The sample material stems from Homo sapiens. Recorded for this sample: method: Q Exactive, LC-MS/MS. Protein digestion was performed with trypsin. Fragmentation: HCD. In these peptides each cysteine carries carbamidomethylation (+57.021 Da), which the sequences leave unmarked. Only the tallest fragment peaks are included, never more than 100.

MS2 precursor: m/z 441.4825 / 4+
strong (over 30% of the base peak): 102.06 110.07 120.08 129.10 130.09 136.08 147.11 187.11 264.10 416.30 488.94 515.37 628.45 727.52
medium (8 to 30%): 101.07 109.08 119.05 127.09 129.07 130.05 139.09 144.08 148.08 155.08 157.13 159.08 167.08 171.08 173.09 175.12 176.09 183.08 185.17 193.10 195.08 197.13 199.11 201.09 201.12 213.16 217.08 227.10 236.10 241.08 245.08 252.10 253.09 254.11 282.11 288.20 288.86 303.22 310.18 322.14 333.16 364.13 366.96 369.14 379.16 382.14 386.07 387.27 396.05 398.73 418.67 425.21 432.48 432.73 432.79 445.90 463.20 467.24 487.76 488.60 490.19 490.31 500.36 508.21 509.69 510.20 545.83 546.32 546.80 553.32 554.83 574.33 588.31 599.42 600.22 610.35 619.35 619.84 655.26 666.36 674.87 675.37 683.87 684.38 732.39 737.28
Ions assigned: [(147.11, "y1 +K"), (303.22, "y2 +R"), (416.30, "y3 +L"), (515.37, "y4 +V"), (628.45, "y5 +L"), (727.52, "y6 +V"), (432.79, "y7++ +H"), (288.86, "y7+++"), (490.31, "y8++ +D"), (554.83, "y9++ +E"), (619.35, "y10++ +E"), (683.87, "y11++ +E"), (732.39, "y12++ +P"), (488.60, "y12+++"), (655.26, "b6"), (129.10, "y1-H2O"), (130.09, "y1-NH3"), (545.83, "y9-H2O++"), (546.32, "y9-NH3++"), (610.35, "y10-H2O++"), (674.87, "y11-H2O++"), (675.37, "y11-NH3++"), (282.11, "b3-H2O"), (379.16, "b4-H2O"), (508.21, "b5-H2O"), (509.69, "b9-H2O++"), (201.09, "a2"), (588.31, "prec+++"), (364.13, "internal EDH-H2O"), (382.14, "internal EDH"), (600.22, "internal PEEED"), (737.28, "internal PEEEDH"), (102.06, "imm(E)"), (110.07, "imm(H)"), (510.20, "b9-H2O++ M+1"), (684.38, "y11++ M+1")]
Candidate peptides:
1. (ac)-ADAPEEEDHVLVLRK (99%)
Mods: acetylation on the N-terminus
Chemical formula: C76H123N21O27
Calculated mass: 1761.8897 Da
Precursor error: +6.3 ppm
Bonds covered: 12 of 14